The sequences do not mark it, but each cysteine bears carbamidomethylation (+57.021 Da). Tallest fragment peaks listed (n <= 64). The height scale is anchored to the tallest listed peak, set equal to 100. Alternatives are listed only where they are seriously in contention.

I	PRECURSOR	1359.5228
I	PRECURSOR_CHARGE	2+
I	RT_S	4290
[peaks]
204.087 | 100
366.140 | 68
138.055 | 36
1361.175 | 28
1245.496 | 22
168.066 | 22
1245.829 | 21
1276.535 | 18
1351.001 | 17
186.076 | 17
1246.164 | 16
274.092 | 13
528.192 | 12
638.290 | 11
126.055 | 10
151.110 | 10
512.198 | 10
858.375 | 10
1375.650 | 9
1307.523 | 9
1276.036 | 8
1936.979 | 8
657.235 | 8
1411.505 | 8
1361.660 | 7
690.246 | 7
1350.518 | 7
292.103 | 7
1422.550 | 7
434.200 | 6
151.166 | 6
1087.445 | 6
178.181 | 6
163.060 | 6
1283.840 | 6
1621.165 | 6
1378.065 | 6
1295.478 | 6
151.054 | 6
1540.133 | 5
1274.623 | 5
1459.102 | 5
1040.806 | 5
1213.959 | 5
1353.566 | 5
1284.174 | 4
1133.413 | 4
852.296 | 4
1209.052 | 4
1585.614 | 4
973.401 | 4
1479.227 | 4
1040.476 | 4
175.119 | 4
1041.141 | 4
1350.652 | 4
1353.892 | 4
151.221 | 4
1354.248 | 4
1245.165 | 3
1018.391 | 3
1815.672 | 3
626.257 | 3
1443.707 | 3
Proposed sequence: GAYGGGYGGYDDYN[Deamidated]GYNDGYGFGSDR
Probability: 0.99
Modifications: deamidation on N14; Error: +3.5 ppm; Share of listed intensity explained: 17%; Bonds covered: 14 of 25; Observed mass: 2717.031 Da; Order taken from the database: G1-A2, G4-Y7, G8-Y10, G15-Y16, G19-Y20, G21-F22, G23-D25
Assigned peaks:
| m/z | ion |
|---|---|
| 175.119 | y1 |
| 434.200 | y4 |
| 626.257 | b7 |
| 638.290 | y6 |
| 858.375 | y8 |
| 973.401 | y9 |
| 1018.391 | b11 |
| 1087.445 | y10 |
| 1133.413 | b12 |
| 1213.959 | y23^2+ |
| 1295.478 | y24^2+ |
| 1307.523 | y12 |
| 1350.518 | p-H2O^2+ |
| 1351.001 | p-NH3^2+ |
| 1411.505 | b14 |
| 1422.550 | y13 |
| 1585.614 | y14 |
| 1815.672 | y16 |

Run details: Sample conditions: organism: Mus musculus; material: brain; treatment: untreated; extract: MAX glycopeptide enrichment. Proteolysis was carried out with trypsin. The fragmentation method was HCD, and the measurements were made on Orbitrap Fusion Lumos.